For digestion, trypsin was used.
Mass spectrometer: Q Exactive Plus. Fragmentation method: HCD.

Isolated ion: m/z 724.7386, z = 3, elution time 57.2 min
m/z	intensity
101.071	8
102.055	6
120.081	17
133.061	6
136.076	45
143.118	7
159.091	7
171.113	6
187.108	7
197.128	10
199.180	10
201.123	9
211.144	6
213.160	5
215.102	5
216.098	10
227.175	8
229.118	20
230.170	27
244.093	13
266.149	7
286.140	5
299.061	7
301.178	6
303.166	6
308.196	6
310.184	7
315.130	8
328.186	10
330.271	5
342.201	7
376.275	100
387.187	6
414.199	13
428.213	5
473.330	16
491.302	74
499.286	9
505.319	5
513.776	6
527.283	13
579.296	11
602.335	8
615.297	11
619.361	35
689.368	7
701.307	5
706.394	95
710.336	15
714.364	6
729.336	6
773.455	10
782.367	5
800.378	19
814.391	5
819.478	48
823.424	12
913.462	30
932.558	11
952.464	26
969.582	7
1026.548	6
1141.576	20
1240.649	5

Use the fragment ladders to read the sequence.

A neutral mass of 2171.194 Da follows from the precursor at m/z 724.7386 with charge 3+.

y ions in order from the C-terminus, measured from water plus a proton (19.018):
y1 376.275: +357.257 = K(+229.16)
y2 491.302: +115.027 = D
y3 619.361: +128.059 = Q
y4 706.394: +87.033 = S
y5 819.478: +113.084 = L/I
y6 932.558: +113.080 = L/I
Whole peptide (MH+) minus the last y ion: 1239.64 = a gap of unknown composition

b series, reading in from the N-terminus, initial value a proton (1.007):
b2 171.113: +170.106 = tentatively A + V, or G + L/I, order unknown
b3 286.140: +115.027 = D
b4 414.199: +128.059 = Q
b5 527.283: +113.084 = L/I
b7 729.336: +202.053 = tentatively D + S, order unknown
b8 800.378: +71.042 = A
b9 913.462: +113.084 = L/I
b10 1026.548: +113.086 = L/I
b11 1141.576: +115.028 = D
b12 1240.649: +99.073 = V

Combined: [170.106]DQL[202.053]ALLDVLLSQDK(tmt). These steps give only the mass of each gap. L = Leu or Ile.

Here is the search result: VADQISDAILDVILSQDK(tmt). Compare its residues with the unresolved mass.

170.106: VA, 170.106 by calculation
202.053: SD, 202.059 by calculation
The whole peptide comes to 2171.189 Da, against 2171.194 measured.

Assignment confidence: confident, 99%
Ions assigned:
101.071: immonium Q
143.118: a2
171.113: b2
187.108: int(DV-28)
199.180: int(IL-28)
201.123: int(IS)
213.160: int(VI)
215.102: int(DV)
216.098: int(SQ)
227.175: int(IL)
229.118: int(LD)
230.170: whole tag
244.093: int(DQ)
286.140: b3
301.178: y3-18^2
310.184: y3^2
315.130: int(ADQ)
328.186: int(LDV)
342.201: int(ILD)
376.275: y1
387.187: int(ISDA)
414.199: b4
428.213: int(ADQI)
491.302: y2
499.286: a5
527.283: b5
602.335: y3-17
619.361: y3
689.368: y4-17
706.394: y4
729.336: b7
782.367: b8-18
800.378: b8
819.478: y5
913.462: b9
932.558: y6
1026.548: b10
1141.576: b11
1240.649: b12